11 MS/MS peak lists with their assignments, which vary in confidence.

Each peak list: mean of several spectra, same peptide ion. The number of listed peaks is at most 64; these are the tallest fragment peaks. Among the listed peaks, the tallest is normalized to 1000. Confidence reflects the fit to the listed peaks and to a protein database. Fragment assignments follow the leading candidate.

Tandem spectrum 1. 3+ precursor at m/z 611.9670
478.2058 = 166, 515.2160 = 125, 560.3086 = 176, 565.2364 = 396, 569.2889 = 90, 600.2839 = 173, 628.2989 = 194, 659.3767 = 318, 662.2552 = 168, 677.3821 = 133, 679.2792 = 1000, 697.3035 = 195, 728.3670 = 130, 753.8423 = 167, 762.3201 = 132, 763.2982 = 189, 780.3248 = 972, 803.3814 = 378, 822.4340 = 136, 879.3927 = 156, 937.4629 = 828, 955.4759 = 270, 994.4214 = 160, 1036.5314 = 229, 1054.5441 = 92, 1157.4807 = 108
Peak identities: y4 478.2058, internal-HVYD 515.2160, b5-H2O 560.3086, y5 565.2364, b10-H2O²⁺ 569.2889, b6-H2O 659.3767, y6-NH3 662.2552, b6 677.3821, y6 679.2792, y12²⁺ 697.3035, y13²⁺ 753.8423, y7-H2O 762.3201, y7-NH3 763.2982, y7 780.3248, y14²⁺ 803.3814, b7-H2O 822.4340, y8 879.3927, b8-H2O 937.4629, b8 955.4759, y9 994.4214, b9-H2O 1036.5314, b9 1054.5441, y10 1157.4807
Top candidate: EVVLHVYDVTNSDSEK (confidence 99%)

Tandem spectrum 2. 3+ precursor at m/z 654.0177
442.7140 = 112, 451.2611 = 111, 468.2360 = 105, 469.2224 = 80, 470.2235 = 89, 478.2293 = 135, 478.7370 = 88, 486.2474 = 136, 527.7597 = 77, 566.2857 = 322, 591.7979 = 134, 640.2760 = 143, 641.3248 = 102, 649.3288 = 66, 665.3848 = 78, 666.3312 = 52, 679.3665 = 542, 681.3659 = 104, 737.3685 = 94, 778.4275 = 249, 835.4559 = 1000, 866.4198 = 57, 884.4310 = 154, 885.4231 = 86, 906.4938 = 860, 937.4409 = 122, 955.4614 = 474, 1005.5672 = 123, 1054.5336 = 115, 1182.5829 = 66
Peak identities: b8²⁺ 442.7140, y3 451.2611, b4-H2O 468.2360, b4-NH3 469.2224, internal-PTAEA 470.2235, b9²⁺ 478.2293, b9²⁺ M+1 478.7370, b4 486.2474, b10²⁺ 527.7597, y4 566.2857, b12²⁺ 591.7979, b13²⁺ 641.3248, b6-H2O 666.3312, y5 679.3665, b7-H2O 737.3685, y6 778.4275, y7 835.4559, b8-H2O 866.4198, b8 884.4310, b8 M+1 885.4231, y8 906.4938, b9-H2O 937.4409, b9 955.4614, y9 1005.5672, b10 1054.5336, b12 1182.5829
Top candidate: EKEVPTAEAVAGVLDYIR (confidence 99%)

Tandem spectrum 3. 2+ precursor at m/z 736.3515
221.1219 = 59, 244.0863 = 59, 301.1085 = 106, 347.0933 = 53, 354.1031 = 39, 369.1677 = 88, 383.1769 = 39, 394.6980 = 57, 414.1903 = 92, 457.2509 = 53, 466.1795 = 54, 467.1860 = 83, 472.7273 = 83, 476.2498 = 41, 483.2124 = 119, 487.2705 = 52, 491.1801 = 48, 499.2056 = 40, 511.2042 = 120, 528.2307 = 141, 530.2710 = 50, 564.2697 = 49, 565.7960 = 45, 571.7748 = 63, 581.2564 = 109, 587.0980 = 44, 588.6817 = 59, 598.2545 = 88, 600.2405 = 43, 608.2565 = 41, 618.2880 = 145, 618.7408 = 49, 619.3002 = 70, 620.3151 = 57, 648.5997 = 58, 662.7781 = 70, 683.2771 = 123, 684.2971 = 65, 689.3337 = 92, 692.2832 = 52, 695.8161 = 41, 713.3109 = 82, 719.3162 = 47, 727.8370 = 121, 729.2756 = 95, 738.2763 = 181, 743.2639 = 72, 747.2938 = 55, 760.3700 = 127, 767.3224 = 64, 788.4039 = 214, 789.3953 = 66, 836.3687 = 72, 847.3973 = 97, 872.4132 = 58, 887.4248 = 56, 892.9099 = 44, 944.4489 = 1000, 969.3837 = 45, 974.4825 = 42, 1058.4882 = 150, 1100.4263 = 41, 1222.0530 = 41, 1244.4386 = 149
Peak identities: internal-EN 244.0863, b3 301.1085, b4 414.1903, y10²⁺ 472.7273, b5-NH3 511.2042, b5 528.2307, b6-NH3 608.2565, y6 618.2880, y6 M+1 619.3002, y7 689.3337, parent-NH3²⁺ 727.8370, y8 760.3700, b9-H2O 836.3687, y9 847.3973, y10 944.4489, y11 1058.4882
Top candidate: GENLNPSAAMGPASR (confidence 99%)

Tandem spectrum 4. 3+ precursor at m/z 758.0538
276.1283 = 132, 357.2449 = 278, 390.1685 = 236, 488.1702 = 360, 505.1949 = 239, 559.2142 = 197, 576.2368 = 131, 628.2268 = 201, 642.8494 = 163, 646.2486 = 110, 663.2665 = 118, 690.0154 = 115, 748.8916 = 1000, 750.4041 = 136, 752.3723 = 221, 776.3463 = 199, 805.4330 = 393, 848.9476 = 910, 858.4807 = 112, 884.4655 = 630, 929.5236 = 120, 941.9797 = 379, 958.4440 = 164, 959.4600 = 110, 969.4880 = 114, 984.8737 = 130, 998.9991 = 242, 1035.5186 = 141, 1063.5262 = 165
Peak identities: b3 276.1283, y3 357.2449, b4 390.1685, b5-NH3 488.1702, b5 505.1949, b6-NH3 559.2142, b6 576.2368, y11²⁺ 642.8494, b7 663.2665, y19³⁺ 690.0154, y13²⁺ 748.8916, parent-NH3³⁺ 752.3723, b8 776.3463, y14²⁺ 805.4330, y15²⁺ 848.9476, y7 858.4807, y16²⁺ 884.4655, y8 929.5236, y17²⁺ 941.9797, b18²⁺ 958.4440, y18²⁺ 998.9991
Top candidate: FGANDASLPDQVQAHQHVPLK (confidence 99%)

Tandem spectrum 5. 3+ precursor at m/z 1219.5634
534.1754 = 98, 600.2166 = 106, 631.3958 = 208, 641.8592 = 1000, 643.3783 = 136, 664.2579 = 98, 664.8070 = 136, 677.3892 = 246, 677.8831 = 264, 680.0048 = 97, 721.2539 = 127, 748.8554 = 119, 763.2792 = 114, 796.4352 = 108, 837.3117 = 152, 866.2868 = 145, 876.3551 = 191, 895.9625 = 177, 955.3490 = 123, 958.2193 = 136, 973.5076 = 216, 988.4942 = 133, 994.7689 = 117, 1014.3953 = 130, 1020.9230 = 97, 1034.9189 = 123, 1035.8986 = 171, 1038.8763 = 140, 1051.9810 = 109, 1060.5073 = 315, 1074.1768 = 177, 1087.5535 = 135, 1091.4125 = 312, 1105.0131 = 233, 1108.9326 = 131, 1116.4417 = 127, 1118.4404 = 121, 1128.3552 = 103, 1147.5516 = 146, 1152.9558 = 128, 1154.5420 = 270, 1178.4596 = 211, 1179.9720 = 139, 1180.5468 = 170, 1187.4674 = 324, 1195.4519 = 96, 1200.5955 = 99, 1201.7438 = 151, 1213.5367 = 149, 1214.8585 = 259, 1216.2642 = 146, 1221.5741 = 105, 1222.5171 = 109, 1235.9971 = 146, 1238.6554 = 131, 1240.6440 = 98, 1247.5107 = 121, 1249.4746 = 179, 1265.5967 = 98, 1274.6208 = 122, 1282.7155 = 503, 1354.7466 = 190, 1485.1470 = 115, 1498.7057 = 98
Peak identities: y11²⁺ 641.8592, y12²⁺ 677.3892, y12²⁺ M+1 677.8831, b7 763.2792, y8 973.5076, y19-H2O²⁺ 1051.9810, b10 1091.4125, b11 1178.4596, parent-H2O³⁺ 1213.5367, b12 1249.4746, y24-H2O²⁺ 1274.6208, y11 1282.7155
Top candidate: EC[Carbamidomethyl]AVDSTEQASAVTSN[Deamidated]TDDSYAAPLVTNQEQLLK (confidence 60%)

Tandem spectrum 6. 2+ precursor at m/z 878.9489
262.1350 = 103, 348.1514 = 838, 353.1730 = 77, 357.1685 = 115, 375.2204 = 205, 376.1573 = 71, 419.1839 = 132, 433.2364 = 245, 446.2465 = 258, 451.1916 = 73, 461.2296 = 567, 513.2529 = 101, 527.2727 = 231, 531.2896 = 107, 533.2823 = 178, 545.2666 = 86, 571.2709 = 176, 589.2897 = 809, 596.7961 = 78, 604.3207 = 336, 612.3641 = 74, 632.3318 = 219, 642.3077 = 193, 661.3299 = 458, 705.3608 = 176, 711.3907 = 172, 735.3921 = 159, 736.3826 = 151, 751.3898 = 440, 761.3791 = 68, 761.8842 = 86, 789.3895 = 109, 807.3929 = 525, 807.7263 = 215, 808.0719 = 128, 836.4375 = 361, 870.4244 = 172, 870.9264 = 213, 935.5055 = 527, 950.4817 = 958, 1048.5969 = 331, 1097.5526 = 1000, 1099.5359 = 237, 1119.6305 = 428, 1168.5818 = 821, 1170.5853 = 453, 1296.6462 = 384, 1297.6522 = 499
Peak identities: y2 262.1350, b3 348.1514, y3 375.2204, a4 433.2364, y4 446.2465, b4 461.2296, y5 533.2823, b5-H2O 571.2709, b5 589.2897, y6 604.3207, b6-H2O 642.3077, y13²⁺ 705.3608, y7 751.3898, y14-NH3²⁺ 761.3791, y14-NH3²⁺ M+1 761.8842, b7-H2O 789.3895, b7 807.3929, parent-NH3²⁺ 870.4244, parent-NH3²⁺ M+1 870.9264, y9 950.4817, y10 1097.5526, y11 1168.5818, y12 1296.6462, y12 M+1 1297.6522
Top candidate: FAELQAFAQFASALDK (confidence 99%)

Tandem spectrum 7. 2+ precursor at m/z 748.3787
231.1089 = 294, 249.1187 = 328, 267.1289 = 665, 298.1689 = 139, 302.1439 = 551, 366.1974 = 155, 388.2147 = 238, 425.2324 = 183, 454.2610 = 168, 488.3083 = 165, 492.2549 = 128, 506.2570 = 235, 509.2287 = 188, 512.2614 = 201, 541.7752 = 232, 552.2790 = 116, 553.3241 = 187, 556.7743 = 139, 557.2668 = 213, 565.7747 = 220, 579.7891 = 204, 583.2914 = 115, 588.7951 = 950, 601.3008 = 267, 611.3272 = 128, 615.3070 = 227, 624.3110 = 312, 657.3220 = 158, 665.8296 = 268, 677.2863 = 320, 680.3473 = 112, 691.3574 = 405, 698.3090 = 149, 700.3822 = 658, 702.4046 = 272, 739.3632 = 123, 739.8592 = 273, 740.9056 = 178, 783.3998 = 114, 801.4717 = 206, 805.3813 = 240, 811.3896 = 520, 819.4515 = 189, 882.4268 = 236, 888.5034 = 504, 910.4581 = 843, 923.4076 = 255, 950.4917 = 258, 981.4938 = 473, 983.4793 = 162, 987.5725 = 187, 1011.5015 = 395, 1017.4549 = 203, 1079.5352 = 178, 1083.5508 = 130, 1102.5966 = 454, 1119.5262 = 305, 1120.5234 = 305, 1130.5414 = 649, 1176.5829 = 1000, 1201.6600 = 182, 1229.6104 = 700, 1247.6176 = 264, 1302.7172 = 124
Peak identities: b2-H2O 231.1089, b2 249.1187, y2 267.1289, b3-H2O 302.1439, y3 366.1974, internal-PDIV 425.2324, internal-KPDI 454.2610, b9²⁺ 509.2287, b10-H2O²⁺ 556.7743, b10-NH3²⁺ 557.2668, b10²⁺ 565.7747, y10-H2O²⁺ 579.7891, internal-PEMKP 583.2914, y10²⁺ 588.7951, b11²⁺ 615.3070, y11²⁺ 624.3110, b12-NH3²⁺ 657.3220, b12²⁺ 665.8296, b6 677.2863, y6 691.3574, internal-PEMKPD 698.3090, parent-H2O²⁺ 739.3632, parent-NH3²⁺ 739.8592, b7 805.3813, y7 819.4515, y8 950.4917, b9 1017.4549, y9 1079.5352, b10 1130.5414, y10 1176.5829, b11 1229.6104, y11 1247.6176
Top candidate: FTAPEMKPDIVTF (confidence 99%)

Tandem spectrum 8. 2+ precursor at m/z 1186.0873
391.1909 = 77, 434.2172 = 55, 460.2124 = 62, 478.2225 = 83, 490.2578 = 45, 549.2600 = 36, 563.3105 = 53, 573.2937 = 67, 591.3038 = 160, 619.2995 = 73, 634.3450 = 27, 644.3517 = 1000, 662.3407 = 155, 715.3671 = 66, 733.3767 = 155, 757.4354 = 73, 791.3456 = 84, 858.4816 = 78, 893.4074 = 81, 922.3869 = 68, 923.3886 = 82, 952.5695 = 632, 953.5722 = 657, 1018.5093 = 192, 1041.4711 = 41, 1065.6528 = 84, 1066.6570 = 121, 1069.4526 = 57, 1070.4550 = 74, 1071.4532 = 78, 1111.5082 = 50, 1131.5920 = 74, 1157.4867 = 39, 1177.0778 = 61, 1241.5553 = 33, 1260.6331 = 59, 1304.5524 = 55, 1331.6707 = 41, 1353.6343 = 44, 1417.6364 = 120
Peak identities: y4 434.2172, b5-H2O 460.2124, b5 478.2225, a6 563.3105, b6-H2O 573.2937, b6 591.3038, a7 634.3450, y6 644.3517, b7 662.3407, b8-H2O 715.3671, b8 733.3767, y7 757.4354, y8 858.4816, b9 893.4074, y9 1018.5093, b11 1111.5082, y10 1131.5920, y11 1260.6331, y12 1331.6707, b13 1353.6343
Top candidate: FTASAIAAC[Carbamidomethyl]FAEIC[Carbamidomethyl]TIPLDTAK (confidence 99%)

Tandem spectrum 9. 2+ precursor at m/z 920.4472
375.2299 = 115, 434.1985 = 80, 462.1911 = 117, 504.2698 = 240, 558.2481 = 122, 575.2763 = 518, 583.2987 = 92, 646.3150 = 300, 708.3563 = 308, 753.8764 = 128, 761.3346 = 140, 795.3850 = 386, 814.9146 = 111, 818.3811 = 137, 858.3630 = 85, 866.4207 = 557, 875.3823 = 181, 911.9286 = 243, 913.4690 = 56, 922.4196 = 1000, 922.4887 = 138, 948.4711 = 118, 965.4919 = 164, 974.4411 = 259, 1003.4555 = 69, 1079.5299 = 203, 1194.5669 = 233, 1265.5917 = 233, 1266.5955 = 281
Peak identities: y3 375.2299, a4 434.1985, b4 462.1911, y4 504.2698, b5-NH3 558.2481, b5 575.2763, b6 646.3150, y6 708.3563, y14²⁺ 753.8764, b7 761.3346, y7 795.3850, y15²⁺ 818.3811, y8 866.4207, b8 875.3823, parent-NH3²⁺ 911.9286, y9-NH3 948.4711, y9 965.4919, b9 974.4411, y10 1079.5299, y11 1194.5669, y12 1265.5917, y12 M+1 1266.5955
Top candidate: GFEQIADNVASGFETVR (confidence 99%)

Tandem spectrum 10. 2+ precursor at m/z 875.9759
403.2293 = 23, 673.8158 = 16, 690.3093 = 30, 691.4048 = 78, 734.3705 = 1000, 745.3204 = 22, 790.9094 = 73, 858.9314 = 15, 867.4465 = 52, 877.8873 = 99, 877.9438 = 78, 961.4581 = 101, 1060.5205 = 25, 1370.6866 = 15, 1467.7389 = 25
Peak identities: y3 403.2293, b7 691.4048, y13²⁺ 734.3705, y14²⁺ 790.9094, parent-NH3²⁺ 867.4465, y8 961.4581, y9 1060.5205, y12 1370.6866, y13 1467.7389
Top candidate: GLLPPNVVSSQQQIDR (confidence 90%)

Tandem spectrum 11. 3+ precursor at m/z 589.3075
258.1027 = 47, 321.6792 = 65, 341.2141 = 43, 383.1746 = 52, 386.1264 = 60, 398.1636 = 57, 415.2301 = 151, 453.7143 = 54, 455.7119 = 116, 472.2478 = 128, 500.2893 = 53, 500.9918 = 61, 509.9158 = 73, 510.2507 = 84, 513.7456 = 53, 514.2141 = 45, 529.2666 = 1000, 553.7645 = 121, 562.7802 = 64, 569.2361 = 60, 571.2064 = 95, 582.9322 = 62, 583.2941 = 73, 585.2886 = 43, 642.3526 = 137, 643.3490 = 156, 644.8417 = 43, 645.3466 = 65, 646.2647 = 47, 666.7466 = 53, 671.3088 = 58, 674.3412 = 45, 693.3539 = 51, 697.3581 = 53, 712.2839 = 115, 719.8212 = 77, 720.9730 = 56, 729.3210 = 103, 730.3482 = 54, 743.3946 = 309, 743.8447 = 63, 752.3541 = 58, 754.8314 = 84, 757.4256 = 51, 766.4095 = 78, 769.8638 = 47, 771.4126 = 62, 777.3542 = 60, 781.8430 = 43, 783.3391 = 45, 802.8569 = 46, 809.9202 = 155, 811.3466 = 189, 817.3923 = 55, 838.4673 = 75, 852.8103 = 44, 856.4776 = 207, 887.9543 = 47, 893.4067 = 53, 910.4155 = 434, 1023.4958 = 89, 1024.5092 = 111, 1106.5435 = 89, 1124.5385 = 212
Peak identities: y8²⁺ 321.6792, y5 415.2301, b9²⁺ 455.7119, y6 472.2478, y7 529.2666, b11-H2O²⁺ 553.7645, b11²⁺ 562.7802, parent-H2O³⁺ 583.2941, y8 642.3526, y14-H2O²⁺ 644.8417, y14-NH3²⁺ 645.3466, b7 712.2839, y9 743.3946, b8 811.3466, y10-H2O 838.4673, y10 856.4776, b9 910.4155, b10 1023.4958, b10 M+1 1024.5092, b11-H2O 1106.5435, b11 1124.5385
Top candidate: GSSDLHDVVLTLGGPGGGK (confidence 90%)

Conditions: Organism(s): Zea mays. Ion dissociation was performed by CID.